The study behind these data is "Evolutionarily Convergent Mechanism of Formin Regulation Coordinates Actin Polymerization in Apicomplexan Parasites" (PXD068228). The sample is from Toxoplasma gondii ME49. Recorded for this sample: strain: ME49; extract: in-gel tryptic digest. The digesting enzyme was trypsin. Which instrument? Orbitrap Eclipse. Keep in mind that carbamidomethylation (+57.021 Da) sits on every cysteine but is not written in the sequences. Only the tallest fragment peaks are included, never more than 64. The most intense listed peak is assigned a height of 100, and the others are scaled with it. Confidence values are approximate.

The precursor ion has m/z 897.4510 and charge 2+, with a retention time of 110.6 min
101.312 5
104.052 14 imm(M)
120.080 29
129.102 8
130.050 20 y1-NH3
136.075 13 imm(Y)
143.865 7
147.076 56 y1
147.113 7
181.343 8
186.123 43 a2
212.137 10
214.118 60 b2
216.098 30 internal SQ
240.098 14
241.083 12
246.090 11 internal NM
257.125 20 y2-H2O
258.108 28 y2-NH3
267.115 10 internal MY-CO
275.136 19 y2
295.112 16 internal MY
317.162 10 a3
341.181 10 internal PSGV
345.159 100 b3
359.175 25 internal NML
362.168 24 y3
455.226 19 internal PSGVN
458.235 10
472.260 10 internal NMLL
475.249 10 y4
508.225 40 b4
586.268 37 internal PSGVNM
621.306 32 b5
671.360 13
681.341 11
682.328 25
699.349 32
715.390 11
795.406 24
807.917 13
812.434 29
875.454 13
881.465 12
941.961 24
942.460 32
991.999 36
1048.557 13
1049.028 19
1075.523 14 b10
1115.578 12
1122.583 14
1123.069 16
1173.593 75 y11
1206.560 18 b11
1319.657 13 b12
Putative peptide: NVMYLPSGVNMLLSQQ (high, 99%)
Calculated monoisotopic mass: 1792.8852 Da
Precursor error: +1.3 ppm
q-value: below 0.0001
Source protein: Prohibitin (TGME49_243950, A0A125YRG3)
Species: Toxoplasma gondii
Observed mass: 1792.887 Da
Residues the ladder does not order: N1-V2, P6-N10